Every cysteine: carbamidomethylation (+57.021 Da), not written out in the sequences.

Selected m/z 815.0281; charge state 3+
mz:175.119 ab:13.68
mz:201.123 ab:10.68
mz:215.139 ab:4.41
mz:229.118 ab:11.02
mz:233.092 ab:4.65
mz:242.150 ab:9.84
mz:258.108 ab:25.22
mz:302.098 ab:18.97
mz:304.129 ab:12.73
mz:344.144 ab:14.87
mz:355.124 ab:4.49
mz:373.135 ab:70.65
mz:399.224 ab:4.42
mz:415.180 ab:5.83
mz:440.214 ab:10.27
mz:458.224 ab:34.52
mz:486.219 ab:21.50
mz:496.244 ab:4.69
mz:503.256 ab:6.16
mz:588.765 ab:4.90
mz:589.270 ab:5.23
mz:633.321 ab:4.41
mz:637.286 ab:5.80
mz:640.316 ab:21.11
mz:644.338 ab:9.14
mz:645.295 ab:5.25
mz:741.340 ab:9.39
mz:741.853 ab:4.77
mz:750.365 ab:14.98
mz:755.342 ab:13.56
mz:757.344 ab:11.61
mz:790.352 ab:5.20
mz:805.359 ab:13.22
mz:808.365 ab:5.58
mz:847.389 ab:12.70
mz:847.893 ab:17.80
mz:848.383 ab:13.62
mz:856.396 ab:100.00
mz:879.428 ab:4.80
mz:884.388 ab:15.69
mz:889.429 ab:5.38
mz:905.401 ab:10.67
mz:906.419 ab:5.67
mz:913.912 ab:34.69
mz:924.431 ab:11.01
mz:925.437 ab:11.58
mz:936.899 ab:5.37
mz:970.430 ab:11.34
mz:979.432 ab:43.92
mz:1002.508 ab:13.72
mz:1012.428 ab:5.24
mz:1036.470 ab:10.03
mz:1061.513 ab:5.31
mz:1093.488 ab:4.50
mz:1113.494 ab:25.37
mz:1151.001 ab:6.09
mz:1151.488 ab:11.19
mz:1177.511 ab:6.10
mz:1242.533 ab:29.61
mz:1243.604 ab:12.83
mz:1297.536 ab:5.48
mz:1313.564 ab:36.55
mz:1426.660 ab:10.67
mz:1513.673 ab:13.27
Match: AADDIMDPTSLAETQEDHNGGQK
Match confidence: near certain, 99%
Modifications: none
Elemental formula: C98H155N29O42S
Theoretical neutral mass: 2442.0605 Da
Backbone bonds with an ion: 15 of 22
Organism: Homo sapiens
Precursor neutral mass: 2442.062 Da
Explained peaks: y16^2 (856.396), b4 (373.135), y18^2 (979.432), y12 (1313.564), y17^2 (913.912), a5 (458.224), y11 (1242.533), y10 (1113.494), b3 (258.108), b5 (486.219), y6 (640.316), int ADD (302.098), y16-NH3^2 (847.893), y8 (884.388), int DDI (344.144), y7 (755.342), y14 (1513.673), y16-H2O^2 (847.389), y14^2 (757.344), y18-H2O^2 (970.430), int DI (229.118), int SL (201.123), y17-NH3^2 (905.401), y13 (1426.660), y5 (503.256), y22-H2O^2 (1177.511), y21^2 (1151.001), int ADDI (415.180), y20^2 (1093.488), b4-H2O (355.124), int PTSL (399.224)

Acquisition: Organism: Homo sapiens. Sample conditions: material: peripheral blood mononuclear cell nuclear extract; treatment: none (nuclear proteome); extract: nuclear extract, FASP digest; method: label-free, SAX fractionation; fraction: SAX pH 3. Precursor fragmentation: HCD.